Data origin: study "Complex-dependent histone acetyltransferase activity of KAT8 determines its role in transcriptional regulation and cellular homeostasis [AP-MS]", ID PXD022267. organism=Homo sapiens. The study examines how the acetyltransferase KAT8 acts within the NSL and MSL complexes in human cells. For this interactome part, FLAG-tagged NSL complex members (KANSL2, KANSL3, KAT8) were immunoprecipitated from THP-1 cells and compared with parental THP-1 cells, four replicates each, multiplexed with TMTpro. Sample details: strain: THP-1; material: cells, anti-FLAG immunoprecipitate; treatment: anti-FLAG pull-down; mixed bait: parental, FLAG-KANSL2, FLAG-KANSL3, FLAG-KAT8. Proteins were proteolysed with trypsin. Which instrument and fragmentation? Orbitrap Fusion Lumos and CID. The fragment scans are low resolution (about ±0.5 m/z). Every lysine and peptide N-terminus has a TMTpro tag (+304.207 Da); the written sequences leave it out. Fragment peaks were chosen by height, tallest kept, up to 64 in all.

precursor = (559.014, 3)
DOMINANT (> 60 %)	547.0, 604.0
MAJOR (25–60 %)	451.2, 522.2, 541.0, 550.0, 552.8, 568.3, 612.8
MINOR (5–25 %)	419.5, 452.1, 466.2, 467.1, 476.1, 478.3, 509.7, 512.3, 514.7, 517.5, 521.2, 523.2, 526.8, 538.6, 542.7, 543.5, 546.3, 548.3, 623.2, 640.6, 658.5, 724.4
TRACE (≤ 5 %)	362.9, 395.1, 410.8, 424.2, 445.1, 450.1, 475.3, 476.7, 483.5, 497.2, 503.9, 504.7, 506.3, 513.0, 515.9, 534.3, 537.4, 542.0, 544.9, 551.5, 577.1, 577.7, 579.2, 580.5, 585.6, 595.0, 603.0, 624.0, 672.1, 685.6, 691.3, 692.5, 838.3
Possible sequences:
#1 LVSSFLTTAK | very high
Elemental formula: C65[13C]14H133N13[15N]4O21
Theoretical neutral mass: 1674.0213 Da
Share of listed intensity explained: 46%
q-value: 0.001
Protein: KAT8 regulatory NSL complex subunit 1 (KANSL1, Q7Z3B3)
Protein positions: 726-735
Organism: Homo sapiens
Annotation:
451.2 → y1+
522.2 → y2+
623.2 → y3+
724.4 → y4+
691.3 → b4+
838.3 → b5+
526.8 → b7++
612.8 → b9++
568.3 → b8-H2O++
604.0 → b9-H2O++
552.8 → parent-H2O+++
452.1 → y1+ 13C
523.2 → y2+ 13C
624.0 → y3+ 13C